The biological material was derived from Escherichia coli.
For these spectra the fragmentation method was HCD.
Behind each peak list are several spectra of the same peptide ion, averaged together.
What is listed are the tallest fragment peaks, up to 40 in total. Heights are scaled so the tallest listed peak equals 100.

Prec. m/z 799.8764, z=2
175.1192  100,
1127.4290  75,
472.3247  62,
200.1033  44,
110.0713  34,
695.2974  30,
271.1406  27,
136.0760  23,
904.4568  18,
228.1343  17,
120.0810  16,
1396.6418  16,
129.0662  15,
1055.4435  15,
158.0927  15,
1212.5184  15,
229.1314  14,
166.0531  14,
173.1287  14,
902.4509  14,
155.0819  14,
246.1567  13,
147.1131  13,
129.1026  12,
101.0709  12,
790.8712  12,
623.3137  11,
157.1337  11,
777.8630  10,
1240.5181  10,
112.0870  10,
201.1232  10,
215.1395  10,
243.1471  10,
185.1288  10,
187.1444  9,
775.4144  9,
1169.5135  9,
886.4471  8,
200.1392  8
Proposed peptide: GAAAVSTDEMGDIIAR + a sodium ion in place of a proton (+21.982 Da) (site open)
P(correct): 99%
Lower-ranked matches: none found
Annotated peaks: {"175.12": "y1", "1127.43": "b12", "472.32": "y4", "200.10": "b3", "695.30": "b8", "271.14": "b4", "904.46": "y8", "129.07": "b2", "158.09": "y1-NH3", "1212.52": "y11-NH3", "229.13": "y2-NH3", "246.16": "y2", "101.07": "a2", "790.87": "parent-H2O(2+)", "157.13": "int(IA-CO)", "1240.52": "b13", "112.09": "R-NH3 immonium", "243.15": "a4", "185.13": "int(IA)", "775.41": "y7", "886.45": "y8-H2O"}